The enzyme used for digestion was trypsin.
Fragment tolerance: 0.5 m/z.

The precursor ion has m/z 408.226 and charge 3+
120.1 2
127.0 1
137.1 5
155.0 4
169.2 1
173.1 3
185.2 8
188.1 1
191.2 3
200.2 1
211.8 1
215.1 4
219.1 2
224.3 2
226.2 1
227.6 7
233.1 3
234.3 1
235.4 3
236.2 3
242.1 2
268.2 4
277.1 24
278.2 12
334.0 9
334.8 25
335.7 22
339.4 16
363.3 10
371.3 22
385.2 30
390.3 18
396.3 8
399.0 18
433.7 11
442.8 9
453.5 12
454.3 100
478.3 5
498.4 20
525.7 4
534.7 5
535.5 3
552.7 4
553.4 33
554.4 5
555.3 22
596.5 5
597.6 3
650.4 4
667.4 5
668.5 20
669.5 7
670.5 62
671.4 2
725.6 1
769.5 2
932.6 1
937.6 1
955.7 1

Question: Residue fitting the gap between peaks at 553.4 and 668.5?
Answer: Subtraction gives 115.1, which matches the residue mass of aspartate (D) (115.0).

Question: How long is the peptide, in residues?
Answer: 11 residues in total.

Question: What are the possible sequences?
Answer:
#1 K(+8)VDFGDVDALK(+8) (99%)

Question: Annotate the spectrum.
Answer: b2 (236.2); y5^2 (277.1); y6^2 (334.8); y3 (339.4); y7^2 (363.3); b7^2 (385.2); b8^2 (442.8); y4 (454.3); b9^2 (478.3); b4 (498.4); y5 (553.4); y5+i (554.4); b5 (555.3); y6-18 (650.4); y6 (668.5); y6+i (669.5); b6 (670.5); b6+i (671.4); y7 (725.6); b7 (769.5)